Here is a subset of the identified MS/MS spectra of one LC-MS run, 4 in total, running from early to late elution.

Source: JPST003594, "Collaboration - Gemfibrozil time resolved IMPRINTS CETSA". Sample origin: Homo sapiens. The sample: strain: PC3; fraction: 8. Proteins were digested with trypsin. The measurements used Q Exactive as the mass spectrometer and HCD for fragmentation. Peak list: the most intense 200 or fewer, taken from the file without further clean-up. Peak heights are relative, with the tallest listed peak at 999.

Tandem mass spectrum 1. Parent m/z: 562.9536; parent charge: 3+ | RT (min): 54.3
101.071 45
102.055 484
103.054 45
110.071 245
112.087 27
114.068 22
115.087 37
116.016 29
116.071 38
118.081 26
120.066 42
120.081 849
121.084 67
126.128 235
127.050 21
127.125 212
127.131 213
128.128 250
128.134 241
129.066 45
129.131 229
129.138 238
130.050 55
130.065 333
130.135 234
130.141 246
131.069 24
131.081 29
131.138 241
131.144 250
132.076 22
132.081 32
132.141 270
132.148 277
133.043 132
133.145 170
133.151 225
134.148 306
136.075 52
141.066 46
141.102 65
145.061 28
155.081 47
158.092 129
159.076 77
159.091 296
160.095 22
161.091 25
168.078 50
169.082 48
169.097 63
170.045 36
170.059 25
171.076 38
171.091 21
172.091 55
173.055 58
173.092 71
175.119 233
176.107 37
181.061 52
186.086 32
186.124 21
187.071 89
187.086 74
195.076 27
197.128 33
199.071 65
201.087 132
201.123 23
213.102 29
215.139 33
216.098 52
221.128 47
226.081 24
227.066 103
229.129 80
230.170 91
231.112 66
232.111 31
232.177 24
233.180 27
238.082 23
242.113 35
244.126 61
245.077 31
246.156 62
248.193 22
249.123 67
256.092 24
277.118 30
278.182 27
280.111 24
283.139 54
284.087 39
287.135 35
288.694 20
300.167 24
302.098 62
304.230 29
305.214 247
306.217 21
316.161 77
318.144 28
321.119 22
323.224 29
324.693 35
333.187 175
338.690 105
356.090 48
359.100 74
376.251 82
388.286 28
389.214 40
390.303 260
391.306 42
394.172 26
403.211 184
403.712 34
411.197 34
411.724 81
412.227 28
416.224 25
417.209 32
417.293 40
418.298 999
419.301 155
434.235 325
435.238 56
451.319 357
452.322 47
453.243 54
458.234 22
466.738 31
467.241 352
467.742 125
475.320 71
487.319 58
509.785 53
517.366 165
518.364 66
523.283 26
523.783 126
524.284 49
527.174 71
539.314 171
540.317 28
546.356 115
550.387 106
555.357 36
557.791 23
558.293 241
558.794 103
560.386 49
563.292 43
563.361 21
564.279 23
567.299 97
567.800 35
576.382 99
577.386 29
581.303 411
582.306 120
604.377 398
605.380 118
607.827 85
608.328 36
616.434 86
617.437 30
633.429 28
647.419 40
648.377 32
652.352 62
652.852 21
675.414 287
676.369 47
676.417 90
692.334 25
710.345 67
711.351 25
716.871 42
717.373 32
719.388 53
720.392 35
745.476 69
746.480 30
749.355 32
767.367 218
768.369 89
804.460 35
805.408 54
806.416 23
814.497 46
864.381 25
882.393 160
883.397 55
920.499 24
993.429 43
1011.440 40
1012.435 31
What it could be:
  (+304.21)-LWAEDGEFTSAR picked at isotope +1 [firm]
Molecular formula: C69[13C]7H113N17[15N]2O24 | Theoretical neutral mass: 1684.8381 Da | Bonds covered: 11 of 11 | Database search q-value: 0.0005 | Measured neutral mass: 1685.839 Da (M+1 peak)
Assigned peaks:
mz,ion
175.12,y1
246.16,y2
333.19,y3
434.24,y4
581.30,y5
710.35,y6
767.37,y7
882.39,y8
1011.44,y9
418.30,b1
604.38,b2
675.41,b3
804.46,b4
158.09,y1-NH3
229.13,y2-NH3
316.16,y3-NH3
416.22,y4-H2O
417.21,y4-NH3
692.33,y6-H2O
749.36,y7-H2O
864.38,y8-H2O
993.43,y9-H2O
390.30,a1
576.38,a2
647.42,a3
131.08,int SA-CO
141.07,int SA-H2O
145.06,int DG-CO
159.08,int SA
173.06,int DG
173.09,int AE-CO
187.07,int GE
201.09,int AE
221.13,int FT-CO
227.07,int ED-H2O
231.11,int FT-H2O
245.08,int ED
249.12,int FT
277.12,int EF
284.09,int EDG-H2O
302.10,int EDG
102.06,imm. E
112.09,imm. R-NH3
120.08,imm. F
159.09,imm. W
305.21,cleaved tag
126.13,reporter
127.13,reporter
127.13,reporter
128.13,reporter
128.13,reporter
129.13,reporter
129.14,reporter
130.14,reporter
130.14,reporter
131.14,reporter
131.14,reporter
132.14,reporter
132.15,reporter
133.15,reporter
133.15,reporter
134.15,reporter
121.08,imm. F 13C
160.10,imm. W 13C
306.22,cleaved tag 13C
391.31,a1 13C
419.30,b1 13C
435.24,y4 13C
577.39,a2 13C
582.31,y5 13C
605.38,b2 13C
676.42,b3 13C
711.35,y6 13C
768.37,y7 13C
883.40,y8 13C
1012.44,y9 13C

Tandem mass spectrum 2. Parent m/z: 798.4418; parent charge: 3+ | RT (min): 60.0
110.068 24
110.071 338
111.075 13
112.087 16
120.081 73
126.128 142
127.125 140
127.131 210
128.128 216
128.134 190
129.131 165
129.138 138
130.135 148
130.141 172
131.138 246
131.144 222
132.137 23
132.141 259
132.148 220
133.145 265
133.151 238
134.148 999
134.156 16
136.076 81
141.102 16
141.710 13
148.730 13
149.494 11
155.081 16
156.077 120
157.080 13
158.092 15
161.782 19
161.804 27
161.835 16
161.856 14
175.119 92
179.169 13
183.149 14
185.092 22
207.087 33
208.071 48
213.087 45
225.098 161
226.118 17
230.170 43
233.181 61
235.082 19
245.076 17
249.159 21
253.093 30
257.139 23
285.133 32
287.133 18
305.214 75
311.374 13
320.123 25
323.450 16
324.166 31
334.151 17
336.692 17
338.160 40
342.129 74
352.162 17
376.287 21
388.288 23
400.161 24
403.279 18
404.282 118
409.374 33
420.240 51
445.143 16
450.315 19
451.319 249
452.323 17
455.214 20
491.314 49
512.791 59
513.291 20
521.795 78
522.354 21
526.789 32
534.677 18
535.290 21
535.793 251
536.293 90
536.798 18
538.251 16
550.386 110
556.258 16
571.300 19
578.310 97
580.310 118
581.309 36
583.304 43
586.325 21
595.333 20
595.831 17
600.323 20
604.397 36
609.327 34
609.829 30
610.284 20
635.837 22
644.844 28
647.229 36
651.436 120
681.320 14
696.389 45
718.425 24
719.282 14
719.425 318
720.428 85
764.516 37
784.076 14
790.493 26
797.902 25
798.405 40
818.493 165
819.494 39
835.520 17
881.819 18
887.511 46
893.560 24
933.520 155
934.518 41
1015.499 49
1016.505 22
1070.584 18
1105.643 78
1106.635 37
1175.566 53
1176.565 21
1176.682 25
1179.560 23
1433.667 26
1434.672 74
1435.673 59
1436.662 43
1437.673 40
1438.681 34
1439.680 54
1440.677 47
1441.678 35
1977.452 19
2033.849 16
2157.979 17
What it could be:
  (+304.21)-VSLDVN(+0.98)HFAPDELTVK(+304.21) [firm]
Molecular formula: C96[13C]14H175N21[15N]4O33 | Theoretical neutral mass: 2392.3135 Da | Precursor mass error: -4.2 ppm | Bonds covered: 14 of 15 | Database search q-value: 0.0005 | Measured neutral mass: 2392.304 Da
Assigned peaks:
mz,ion
451.32,y1
550.39,y2
651.44,y3
764.52,y4
893.56,y5
1105.64,y7
1176.68,y8
404.28,b1
491.31,b2
604.40,b3
719.43,b4
818.49,b5
933.52,b6
1070.58,b7
535.79,b7 2+
609.33,b8 2+
644.84,b9 2+
526.79,b7-H2O 2+
600.32,b8-H2O 2+
635.84,b9-H2O 2+
376.29,a1
790.49,a5
185.09,int PD-CO
213.09,int PD
225.10,int N(+0.98)H-CO
245.08,int DE
253.09,int N(+0.98)H
257.14,int HF-CO
285.13,int HF
342.13,int PDE
352.16,int VN(+0.98)H
400.16,int N(+0.98)HF
455.21,int PDEL
556.26,int PDELT
110.07,imm. H
120.08,imm. F
305.21,cleaved tag
126.13,reporter
127.13,reporter
127.13,reporter
128.13,reporter
128.13,reporter
129.13,reporter
129.14,reporter
130.14,reporter
130.14,reporter
131.14,reporter
131.14,reporter
132.14,reporter
132.14,reporter
132.15,reporter
133.15,reporter
133.15,reporter
134.15,reporter
134.16,reporter
111.08,imm. H 13C
452.32,y1 13C
536.29,b7 2+ 13C
536.80,b7 2+ 13C2
609.83,b8 2+ 13C
720.43,b4 13C
819.49,b5 13C
934.52,b6 13C

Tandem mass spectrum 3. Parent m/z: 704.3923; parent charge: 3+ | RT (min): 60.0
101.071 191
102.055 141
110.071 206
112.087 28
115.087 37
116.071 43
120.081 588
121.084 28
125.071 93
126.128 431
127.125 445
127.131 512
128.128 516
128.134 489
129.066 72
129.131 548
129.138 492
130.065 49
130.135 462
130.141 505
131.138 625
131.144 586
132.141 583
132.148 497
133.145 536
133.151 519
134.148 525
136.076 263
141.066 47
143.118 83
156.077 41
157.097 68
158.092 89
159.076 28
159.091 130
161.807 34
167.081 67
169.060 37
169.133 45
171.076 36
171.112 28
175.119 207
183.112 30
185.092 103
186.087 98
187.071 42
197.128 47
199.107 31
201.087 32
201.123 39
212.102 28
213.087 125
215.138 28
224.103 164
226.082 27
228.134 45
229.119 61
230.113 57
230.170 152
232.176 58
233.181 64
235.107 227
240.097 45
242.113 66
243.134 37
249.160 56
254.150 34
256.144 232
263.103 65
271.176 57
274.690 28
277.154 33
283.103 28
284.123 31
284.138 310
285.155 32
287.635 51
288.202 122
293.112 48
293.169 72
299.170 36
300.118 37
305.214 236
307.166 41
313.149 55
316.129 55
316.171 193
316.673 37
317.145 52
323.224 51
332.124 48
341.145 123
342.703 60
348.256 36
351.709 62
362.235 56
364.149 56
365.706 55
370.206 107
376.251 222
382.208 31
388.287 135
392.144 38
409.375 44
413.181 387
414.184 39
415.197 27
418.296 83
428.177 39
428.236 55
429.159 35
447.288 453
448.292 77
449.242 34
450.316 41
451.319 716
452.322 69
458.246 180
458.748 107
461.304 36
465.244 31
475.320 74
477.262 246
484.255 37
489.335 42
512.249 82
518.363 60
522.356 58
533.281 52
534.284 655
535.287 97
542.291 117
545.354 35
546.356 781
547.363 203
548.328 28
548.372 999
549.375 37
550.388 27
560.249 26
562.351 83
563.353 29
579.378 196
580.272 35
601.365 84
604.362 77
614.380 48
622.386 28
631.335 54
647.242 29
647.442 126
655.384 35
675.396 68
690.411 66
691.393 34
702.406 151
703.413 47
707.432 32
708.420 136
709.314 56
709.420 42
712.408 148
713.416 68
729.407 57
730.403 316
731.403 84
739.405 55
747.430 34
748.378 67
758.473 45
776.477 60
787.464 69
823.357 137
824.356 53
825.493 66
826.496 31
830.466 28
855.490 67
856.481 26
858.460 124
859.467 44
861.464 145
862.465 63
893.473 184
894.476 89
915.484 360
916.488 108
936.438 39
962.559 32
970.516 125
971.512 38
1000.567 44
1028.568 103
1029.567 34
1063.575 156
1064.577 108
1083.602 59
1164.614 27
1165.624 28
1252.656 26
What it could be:
  (+304.21)-GDGPVQGIIN(+0.98)FEQK(+304.21) [firm]
Molecular formula: C82[13C]14H153N19[15N]4O29 | Theoretical neutral mass: 2110.1556 Da | Precursor mass error: -0.2 ppm | Bonds covered: 13 of 13 | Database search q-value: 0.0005 | Measured neutral mass: 2110.155 Da
Assigned peaks:
mz,ion
451.32,y1
579.38,y2
708.42,y3
855.49,y4
970.52,y5
1083.60,y6
362.24,b1
477.26,b2
534.28,b3
631.34,b4
730.40,b5
858.46,b6
915.48,b7
1028.57,b8
562.35,y2-NH3
690.41,y3-H2O
702.41,a5
830.47,a6
1000.57,a8
254.15,int GPV
285.16,int VQG
299.17,int QGI
382.21,int GPVQ
392.14,int N(+0.98)FE
101.07,imm. Q
102.06,imm. E
120.08,imm. F
305.21,cleaved tag
126.13,reporter
127.13,reporter
127.13,reporter
128.13,reporter
128.13,reporter
129.13,reporter
129.14,reporter
130.14,reporter
130.14,reporter
131.14,reporter
131.14,reporter
132.14,reporter
132.15,reporter
133.15,reporter
133.15,reporter
134.15,reporter
121.08,imm. F 13C
452.32,y1 13C
535.29,b3 13C
563.35,y2-NH3 13C
703.41,a5 13C
709.42,y3 13C
731.40,b5 13C
859.47,b6 13C
916.49,b7 13C
971.51,y5 13C
1029.57,b8 13C

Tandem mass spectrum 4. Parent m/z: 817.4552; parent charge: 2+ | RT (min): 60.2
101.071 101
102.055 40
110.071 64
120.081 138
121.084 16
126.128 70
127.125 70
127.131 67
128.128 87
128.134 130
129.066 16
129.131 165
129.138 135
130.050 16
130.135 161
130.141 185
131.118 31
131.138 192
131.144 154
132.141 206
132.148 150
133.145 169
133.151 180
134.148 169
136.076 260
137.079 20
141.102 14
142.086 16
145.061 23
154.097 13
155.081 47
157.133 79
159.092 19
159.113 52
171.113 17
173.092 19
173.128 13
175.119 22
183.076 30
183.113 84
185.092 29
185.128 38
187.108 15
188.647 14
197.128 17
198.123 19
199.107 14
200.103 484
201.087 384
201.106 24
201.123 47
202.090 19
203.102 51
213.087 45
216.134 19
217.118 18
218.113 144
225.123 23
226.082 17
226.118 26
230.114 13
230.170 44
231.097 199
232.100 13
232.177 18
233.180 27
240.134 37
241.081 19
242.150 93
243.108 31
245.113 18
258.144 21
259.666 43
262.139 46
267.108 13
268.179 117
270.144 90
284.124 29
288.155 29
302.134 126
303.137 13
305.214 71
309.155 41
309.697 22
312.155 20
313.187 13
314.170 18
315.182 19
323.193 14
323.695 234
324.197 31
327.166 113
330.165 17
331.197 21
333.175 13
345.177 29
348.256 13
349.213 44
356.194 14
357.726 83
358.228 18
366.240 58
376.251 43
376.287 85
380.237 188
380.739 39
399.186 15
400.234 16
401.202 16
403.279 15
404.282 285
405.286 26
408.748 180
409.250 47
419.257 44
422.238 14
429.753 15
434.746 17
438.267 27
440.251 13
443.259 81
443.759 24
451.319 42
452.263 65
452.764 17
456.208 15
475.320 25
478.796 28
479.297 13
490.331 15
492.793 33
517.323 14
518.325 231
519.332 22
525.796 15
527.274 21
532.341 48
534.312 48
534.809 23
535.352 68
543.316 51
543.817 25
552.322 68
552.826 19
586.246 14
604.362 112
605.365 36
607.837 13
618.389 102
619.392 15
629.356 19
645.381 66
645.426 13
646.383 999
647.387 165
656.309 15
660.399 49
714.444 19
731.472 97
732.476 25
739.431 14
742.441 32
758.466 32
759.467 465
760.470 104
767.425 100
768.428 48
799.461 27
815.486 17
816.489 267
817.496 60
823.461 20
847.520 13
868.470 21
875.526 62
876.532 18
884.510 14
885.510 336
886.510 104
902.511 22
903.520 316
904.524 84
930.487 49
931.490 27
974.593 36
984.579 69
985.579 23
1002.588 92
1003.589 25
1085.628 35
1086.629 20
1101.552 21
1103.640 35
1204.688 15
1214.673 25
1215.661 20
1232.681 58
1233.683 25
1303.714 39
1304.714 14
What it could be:
  (+304.21)-VNQIGSVTEAIQA [firm]
Molecular formula: C64[13C]7H121N17[15N]2O24 | Theoretical neutral mass: 1632.9007 Da | Precursor mass error: -3.0 ppm | Bonds covered: 10 of 12 | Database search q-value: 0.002 | Measured neutral mass: 1632.896 Da | Specificity: one end was not made by the enzyme
Assigned peaks:
mz,ion
218.11,y2
331.20,y3
404.28,b1
518.33,b2
646.38,b3
759.47,b4
903.52,b6
1002.59,b7
1103.64,b8
1232.68,b9
1303.71,b10
200.10,y2-H2O
201.09,y2-NH3
313.19,y3-H2O
314.17,y3-NH3
629.36,b3-NH3
742.44,b4-NH3
799.46,b5-NH3
885.51,b6-H2O
984.58,b7-H2O
1085.63,b8-H2O
1214.67,b9-H2O
1215.66,b9-NH3
376.29,a1
490.33,a2
618.39,a3
731.47,a4
875.53,a6
974.59,a7
1204.69,a9
145.06,int GS
157.13,int AI-CO
159.11,int SV-CO
171.11,int IG
173.13,int VT-CO
183.11,int VT-H2O
185.13,int AI
187.11,int SV
201.12,int VT
203.10,int TE-CO
213.09,int TE-H2O
231.10,int TE
240.13,int IGS-H2O
242.15,int QI
243.11,int NQ
258.14,int IGS
270.14,int SVT-H2O
284.12,int TEA-H2O
288.16,int SVT
302.13,int TEA
312.16,int VTE-H2O
330.17,int VTE
345.18,int GSVT
356.19,int NQI
401.20,int VTEA
101.07,imm. Q
102.06,imm. E
305.21,cleaved tag
126.13,reporter
127.13,reporter
127.13,reporter
128.13,reporter
128.13,reporter
129.13,reporter
129.14,reporter
130.14,reporter
130.14,reporter
131.14,reporter
131.14,reporter
132.14,reporter
132.15,reporter
133.15,reporter
133.15,reporter
134.15,reporter
201.11,y2-H2O 13C
202.09,y2-NH3 13C
232.10,int TE 13C
303.14,int TEA 13C
405.29,b1 13C
519.33,b2 13C
619.39,a3 13C
647.39,b3 13C
732.48,a4 13C
760.47,b4 13C
876.53,a6 13C
886.51,b6-H2O 13C
904.52,b6 13C
985.58,b7-H2O 13C
1003.59,b7 13C
1086.63,b8-H2O 13C
1233.68,b9 13C
1304.71,b10 13C